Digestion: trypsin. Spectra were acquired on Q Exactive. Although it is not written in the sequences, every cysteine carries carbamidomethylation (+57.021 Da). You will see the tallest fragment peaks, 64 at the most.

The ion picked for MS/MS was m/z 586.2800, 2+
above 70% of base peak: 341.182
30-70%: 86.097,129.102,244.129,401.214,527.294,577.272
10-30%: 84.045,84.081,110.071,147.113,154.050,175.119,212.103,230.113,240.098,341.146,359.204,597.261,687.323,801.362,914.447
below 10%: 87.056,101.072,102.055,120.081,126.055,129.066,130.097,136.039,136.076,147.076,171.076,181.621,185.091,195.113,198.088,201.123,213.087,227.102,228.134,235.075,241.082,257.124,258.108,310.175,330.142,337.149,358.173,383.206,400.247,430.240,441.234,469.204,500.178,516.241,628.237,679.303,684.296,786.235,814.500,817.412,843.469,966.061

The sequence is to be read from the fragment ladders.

Precursor neutral mass is 1170.545 Da (m/z 586.2800, charge state 2+).

y series, reading in from the C-terminus, initial value water plus a proton (19.018):
y1 175.119: +156.101 = R
y3 359.204: +184.085 = a gap that fits P + S (order open)
y4 430.240: +71.036 = A
y5 527.294: +97.054 = P
y6 687.323: +160.029 = C(+57.02)
y7 801.362: +114.039 = N
y8 914.447: +113.085 = L/I
Final y -> MH+: 257.11 = a gap that fits A + W, or E + Q (order open)

So far the sequence reads [257.11]LNCPA[184.085]R, with masses in place of the unread parts. L stands for leucine or isoleucine, which have the same mass.

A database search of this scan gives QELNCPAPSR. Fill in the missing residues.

Gap 257.11 -> QE (257.101)
Gap 184.085 -> PS (184.085)
Its calculated mass is 1170.545 Da, and the precursor gives 1170.545.

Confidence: 99%
Ion assignments: 84.045 Imm-E-H2O; 86.097 Imm-L/I; 87.056 Imm-N; 101.072 a1+; 102.055 Imm-E; 175.119 y1+; 230.113 a2+; 240.098 b2-H2O+; 241.082 b2-NH3+; 258.108 b2+; 359.204 y3+; 430.240 y4+; 527.294 y5+; 577.272 parent-H2O++; 628.237 b5-NH3+; 687.323 y6+; 801.362 y7+; 914.447 y8+